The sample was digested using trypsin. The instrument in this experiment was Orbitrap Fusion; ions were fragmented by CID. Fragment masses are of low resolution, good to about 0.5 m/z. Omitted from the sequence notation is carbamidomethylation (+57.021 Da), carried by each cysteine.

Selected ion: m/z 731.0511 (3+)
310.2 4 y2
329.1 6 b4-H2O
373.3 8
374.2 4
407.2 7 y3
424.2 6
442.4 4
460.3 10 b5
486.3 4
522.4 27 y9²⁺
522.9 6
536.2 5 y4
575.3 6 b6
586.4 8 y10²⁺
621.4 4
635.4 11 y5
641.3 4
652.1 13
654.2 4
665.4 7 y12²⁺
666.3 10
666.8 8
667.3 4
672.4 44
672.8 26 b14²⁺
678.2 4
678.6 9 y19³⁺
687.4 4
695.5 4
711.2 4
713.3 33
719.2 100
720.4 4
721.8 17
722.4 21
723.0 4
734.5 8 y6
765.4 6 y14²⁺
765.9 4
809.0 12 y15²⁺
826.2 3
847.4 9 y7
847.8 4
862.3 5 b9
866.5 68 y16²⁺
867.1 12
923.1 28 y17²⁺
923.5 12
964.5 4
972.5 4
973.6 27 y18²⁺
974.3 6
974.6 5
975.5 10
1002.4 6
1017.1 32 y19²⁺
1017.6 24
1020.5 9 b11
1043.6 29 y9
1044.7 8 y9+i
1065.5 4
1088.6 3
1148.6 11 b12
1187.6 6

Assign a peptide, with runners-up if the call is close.
ASSTLDSAESAKPVIVVEPYK
Chance of being right: 99%

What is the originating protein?
Intron-binding protein aquarius (AB1Y20_013823, A0AB34IEC0), residues 832 to 852.

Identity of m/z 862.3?
The ion observed at m/z 862.3 is b9. It represents the first 9 residues (ASSTLDSAE), charge 1+.

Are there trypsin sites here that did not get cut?
No.

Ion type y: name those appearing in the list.
y2, y3, y4, y5, y6, y7, y9, y10, y12, y14, y15, y16, y17, y18 and y19.